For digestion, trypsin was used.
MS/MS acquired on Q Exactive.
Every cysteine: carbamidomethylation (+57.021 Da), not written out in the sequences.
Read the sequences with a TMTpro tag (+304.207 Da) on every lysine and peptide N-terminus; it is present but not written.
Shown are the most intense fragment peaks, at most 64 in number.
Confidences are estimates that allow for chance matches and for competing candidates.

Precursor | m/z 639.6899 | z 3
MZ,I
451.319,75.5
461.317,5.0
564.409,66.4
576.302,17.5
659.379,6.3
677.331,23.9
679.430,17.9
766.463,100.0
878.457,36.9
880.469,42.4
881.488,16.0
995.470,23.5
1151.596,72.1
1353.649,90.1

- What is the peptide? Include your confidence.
  RSQTSTADSDLK
Confidence: 0.99

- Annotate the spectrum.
  451.319 y1
461.317 b1
564.409 y2
576.302 b8++
659.379 b3-NH3
677.331 b10++
679.430 y3
766.463 y4
881.488 y5
1151.596 b8
1353.649 b10